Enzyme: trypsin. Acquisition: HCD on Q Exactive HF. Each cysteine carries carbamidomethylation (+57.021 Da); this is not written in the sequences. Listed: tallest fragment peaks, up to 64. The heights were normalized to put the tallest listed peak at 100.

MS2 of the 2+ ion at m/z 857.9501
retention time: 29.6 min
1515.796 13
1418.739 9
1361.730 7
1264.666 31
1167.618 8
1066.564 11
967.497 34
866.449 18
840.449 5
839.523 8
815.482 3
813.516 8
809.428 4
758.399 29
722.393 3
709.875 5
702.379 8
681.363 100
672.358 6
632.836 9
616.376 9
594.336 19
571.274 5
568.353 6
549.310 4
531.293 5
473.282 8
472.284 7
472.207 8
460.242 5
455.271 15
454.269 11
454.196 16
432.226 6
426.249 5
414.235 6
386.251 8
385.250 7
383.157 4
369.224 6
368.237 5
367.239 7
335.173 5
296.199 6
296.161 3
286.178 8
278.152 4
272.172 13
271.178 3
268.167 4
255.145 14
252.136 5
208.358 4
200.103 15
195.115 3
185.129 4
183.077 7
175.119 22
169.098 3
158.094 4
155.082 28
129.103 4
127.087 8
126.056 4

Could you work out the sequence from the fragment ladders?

Precursor record: m/z 857.9501 | charge 2+ | neutral mass 1713.886 Da.

y ladder, read from the C-terminal end, beginning with water plus a proton (19.018):
y1 175.119: +156.101 = R
y2 272.172: +97.053 = P
y3 369.224: +97.052 = P
y4 426.249: +57.025 = G
y6 594.336: +168.087 = a mass that would fit A + P
y7 722.393: +128.057 = Q
y8 809.428: +87.035 = S
y9 866.449: +57.021 = G
y10 967.497: +101.048 = T
y11 1066.564: +99.067 = V
y12 1167.618: +101.054 = T
y13 1264.666: +97.048 = P
y14 1361.730: +97.064 = P
y15 1418.739: +57.009 = G
y16 1515.796: +97.057 = P
Last y -> MH+ (whole peptide): 199.10 = a mass that would fit A + Q

That gives <199.10>PGPPTVTGSQ<168.087>GPPR; these steps do not settle the rest.

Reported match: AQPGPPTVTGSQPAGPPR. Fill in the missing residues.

AQ weighs 199.096, for the gap of 199.10.
PA weighs 168.090, for the gap of 168.087.
Total: 1713.880 Da calculated, 1713.886 Da from the precursor.

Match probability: 99%
Fragment annotation: 175.119 [y1], 272.172 [y2], 369.224 [y3], 426.249 [y4], 594.336 [y6], 722.393 [y7], 809.428 [y8], 866.449 [y9], 967.497 [y10], 1066.564 [y11], 1167.618 [y12], 1264.666 [y13], 632.836 [y13^2+], 1361.730 [y14], 681.363 [y14^2+], 1418.739 [y15], 709.875 [y15^2+], 1515.796 [y16], 758.399 [y16^2+], 200.103 [b2], 158.094 [y1-NH3], 255.145 [y2-NH3], 672.358 [y14-H2O^2+], 183.077 [b2-NH3], 127.087 [int PG-CO], 155.082 [int PG], 169.098 [int PA], 195.115 [int PP], 252.136 [int PGP], 278.152 [int PPT-H2O], 296.161 [int PPT]